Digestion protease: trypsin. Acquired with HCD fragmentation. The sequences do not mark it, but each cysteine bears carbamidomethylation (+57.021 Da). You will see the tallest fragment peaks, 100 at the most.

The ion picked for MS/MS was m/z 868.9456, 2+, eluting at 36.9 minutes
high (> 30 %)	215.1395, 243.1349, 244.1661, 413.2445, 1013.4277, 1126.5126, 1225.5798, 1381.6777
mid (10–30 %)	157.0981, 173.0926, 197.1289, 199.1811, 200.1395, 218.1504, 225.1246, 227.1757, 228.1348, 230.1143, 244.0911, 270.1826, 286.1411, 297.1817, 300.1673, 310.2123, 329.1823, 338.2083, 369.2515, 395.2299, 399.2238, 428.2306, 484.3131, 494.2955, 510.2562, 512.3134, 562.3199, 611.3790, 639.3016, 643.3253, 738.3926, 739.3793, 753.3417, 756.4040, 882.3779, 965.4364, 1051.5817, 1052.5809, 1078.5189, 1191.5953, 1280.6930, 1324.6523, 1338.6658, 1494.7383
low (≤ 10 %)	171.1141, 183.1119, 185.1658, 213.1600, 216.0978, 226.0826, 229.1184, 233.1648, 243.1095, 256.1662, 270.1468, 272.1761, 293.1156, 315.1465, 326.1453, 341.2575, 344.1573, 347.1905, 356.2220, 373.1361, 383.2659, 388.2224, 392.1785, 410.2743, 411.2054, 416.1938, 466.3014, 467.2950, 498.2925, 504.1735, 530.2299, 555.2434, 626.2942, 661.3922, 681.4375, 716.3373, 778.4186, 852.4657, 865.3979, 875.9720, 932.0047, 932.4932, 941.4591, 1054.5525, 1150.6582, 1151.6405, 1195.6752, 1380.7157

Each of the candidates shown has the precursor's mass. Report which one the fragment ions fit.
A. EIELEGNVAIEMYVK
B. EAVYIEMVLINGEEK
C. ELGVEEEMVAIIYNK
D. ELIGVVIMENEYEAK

D, peptide ELIGVVIMENEYEAK.

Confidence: secure
Marked peaks:
  157.0981 internal-GV
  171.1141 internal-IG
  185.1658 internal-VI-CO
  199.1811 internal-LI-CO
  200.1395 y2-H2O+
  213.1600 internal-VI
  215.1395 a2+
  218.1504 y2+
  225.1246 b2-H2O+
  227.1757 internal-LI
  243.1349 b2+
  256.1662 internal-GVV
  270.1826 internal-IGV
  293.1156 internal-EY
  329.1823 y3-H2O+
  338.2083 b3-H2O+
  347.1905 y3+
  356.2220 b3+
  369.2515 internal-IGVV
  373.1361 internal-ENE
  383.2659 internal-LIGV
  395.2299 b4-H2O+
  413.2445 b4+
  484.3131 a5+
  494.2955 b5-H2O+
  510.2562 y4+
  512.3134 b5+
  555.2434 y9-NH3++
  611.3790 b6+
  639.3016 y5+
  739.3793 y13-NH3++
  753.3417 y6+
  882.3779 y7+
  1013.4277 y8+
  1126.5126 y9+
  1225.5798 y10+
  1324.6523 y11+
  1381.6777 y12+
  1494.7383 y13+
Apparently also in the isolation window: INQTEVYNLVTNSLK, charge 2, m/z 868.47; its peaks: b2+ 228.1348, y5+ 562.3199, y6+ 661.3922, y9+ 1051.5817, y10+ 1150.6582